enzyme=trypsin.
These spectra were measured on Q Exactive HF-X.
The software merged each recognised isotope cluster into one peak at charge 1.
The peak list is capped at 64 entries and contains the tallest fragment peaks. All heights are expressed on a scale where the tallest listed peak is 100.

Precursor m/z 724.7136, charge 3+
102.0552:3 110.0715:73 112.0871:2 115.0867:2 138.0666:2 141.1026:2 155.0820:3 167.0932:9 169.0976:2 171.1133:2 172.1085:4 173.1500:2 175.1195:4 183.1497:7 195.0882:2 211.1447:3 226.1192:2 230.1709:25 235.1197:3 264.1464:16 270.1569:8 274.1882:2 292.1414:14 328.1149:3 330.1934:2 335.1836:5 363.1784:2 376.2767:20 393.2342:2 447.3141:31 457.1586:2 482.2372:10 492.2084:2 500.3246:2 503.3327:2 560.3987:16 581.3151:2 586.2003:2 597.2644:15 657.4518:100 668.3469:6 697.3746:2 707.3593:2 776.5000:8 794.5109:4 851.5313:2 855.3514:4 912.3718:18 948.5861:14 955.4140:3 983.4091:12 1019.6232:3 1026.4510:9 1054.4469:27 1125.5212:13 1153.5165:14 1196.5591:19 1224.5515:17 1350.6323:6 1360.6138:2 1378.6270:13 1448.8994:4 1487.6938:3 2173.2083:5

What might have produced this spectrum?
{"(ac)-ARPDDEEGAAVAPGHPLAK(tmt)": "99%"}

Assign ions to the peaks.
y4 at 657.4518 | imm. H at 110.0715 | y2 at 447.3141 | b10 at 1054.4469 | whole tag at 230.1709 | y1 at 376.2767 | a12 at 1196.5591 | b8 at 912.3718 | b12 at 1224.5515 | y3 at 560.3987 | b5 at 597.2644 | b11 at 1153.5165 | internal PGH at 292.1414 | y7 at 948.5861 | a11 at 1125.5212 | b14 at 1378.6270 | b9 at 983.4091 | b4 at 482.2372 | a10 at 1026.4510 | internal GH-28 at 167.0932 | b2 at 270.1569 | internal PL-28 at 183.1497 | a14 at 1350.6323 | b7 at 855.3514 | y5 at 794.5109 | y8 at 1019.6232 | internal HP at 235.1197 | internal PL at 211.1447 | imm. E at 102.0552 | internal PG at 155.0820 | a9 at 955.4140 | internal PDD at 328.1149 | y6 at 851.5313 | internal GH at 195.0882 | b9^2 at 492.2084 | internal AP at 169.0976 | b14-18 at 1360.6138 | internal APGH at 363.1784 | internal APG at 226.1192 | internal AV at 171.1133 | internal PDDEE at 586.2003 | imm. R-17 at 112.0871 | internal AP-28 at 141.1026 | internal PDDE at 457.1586

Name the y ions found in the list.
y1, y2, y3, y4, y5, y6, y7 and y8.

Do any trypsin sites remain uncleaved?
No site was missed.